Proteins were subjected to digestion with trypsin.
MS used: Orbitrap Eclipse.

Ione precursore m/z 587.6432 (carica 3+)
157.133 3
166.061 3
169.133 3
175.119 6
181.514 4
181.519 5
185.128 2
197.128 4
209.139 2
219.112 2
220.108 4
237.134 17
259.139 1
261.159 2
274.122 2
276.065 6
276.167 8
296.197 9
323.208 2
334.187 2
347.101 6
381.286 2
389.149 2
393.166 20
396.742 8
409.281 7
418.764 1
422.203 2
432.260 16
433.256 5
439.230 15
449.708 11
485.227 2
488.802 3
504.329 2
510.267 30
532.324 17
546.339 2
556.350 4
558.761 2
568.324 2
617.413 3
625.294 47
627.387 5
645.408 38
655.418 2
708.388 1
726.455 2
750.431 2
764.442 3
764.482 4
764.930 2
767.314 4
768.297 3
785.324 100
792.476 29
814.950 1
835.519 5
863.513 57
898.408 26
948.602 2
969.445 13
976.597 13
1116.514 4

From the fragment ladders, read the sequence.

Given a precursor m/z of 587.6432 and a charge of 3+, the neutral mass equals 1759.908 Da.

y series read C-terminus first; origin at water plus a proton (19.018):
y1 175.119: +156.101 = R
y2 276.167: +101.048 = T
y3 439.230: +163.063 = Y
y4 510.267: +71.037 = A
y5 625.294: +115.027 = D
y6 785.324: +160.030 = C(+57.02)
y7 898.408: +113.084 = L/I
y8 969.445: +71.037 = A
y9 1116.514: +147.069 = F
The whole peptide (MH+) lies 644.40 above the last y ion, matching a stretch that the mass alone does not identify

b-ion ladder, read starting at the N-terminus, from a single proton (1.007):
b2 237.134: +236.127 = perhaps H + V (order unknown)
b3 334.187: +97.053 = P
b4 433.256: +99.069 = V
b5 532.324: +99.068 = V
b6 645.408: +113.084 = L/I
b7 792.476: +147.068 = F
b8 863.513: +71.037 = A
b9 976.597: +113.084 = L/I

So far the sequence reads <gap 236.127>PVVLFALC[Carbamidomethyl]DAYTR, with masses in place of the unread parts. Each L may be isoleucine.

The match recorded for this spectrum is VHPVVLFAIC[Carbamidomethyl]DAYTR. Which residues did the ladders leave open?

236.127 = VH (calculated 236.127)
The whole peptide comes to 1759.908 Da, against 1759.908 measured.

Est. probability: 0.99
Peak identities: [(175.12, "y1"), (276.17, "y2"), (439.23, "y3"), (510.27, "y4"), (625.29, "y5"), (785.32, "y6"), (393.17, "y6++"), (898.41, "y7"), (449.71, "y7++"), (969.45, "y8"), (485.23, "y8++"), (1116.51, "y9"), (558.76, "y9++"), (237.13, "b2"), (334.19, "b3"), (433.26, "b4"), (532.32, "b5"), (645.41, "b6"), (323.21, "b6++"), (792.48, "b7"), (396.74, "b7++"), (863.51, "b8"), (432.26, "b8++"), (976.60, "b9"), (488.80, "b9++"), (259.14, "y2-NH3"), (422.20, "y3-NH3"), (767.31, "y6-H2O"), (768.30, "y6-NH3"), (209.14, "a2"), (504.33, "a5"), (617.41, "a6"), (764.48, "a7"), (835.52, "a8"), (948.60, "a9"), (157.13, "internal AI-CO"), (169.13, "internal PV-CO"), (185.13, "internal AI"), (197.13, "internal PV"), (219.11, "internal FA"), (261.16, "internal LF"), (274.12, "internal IC[Carbamidomethyl]"), (276.07, "internal C[Carbamidomethyl]D"), (296.20, "internal PVV"), (347.10, "internal C[Carbamidomethyl]DA"), (389.15, "internal IC[Carbamidomethyl]D"), (409.28, "internal PVVL"), (556.35, "internal PVVLF"), (627.39, "internal PVVLFA")]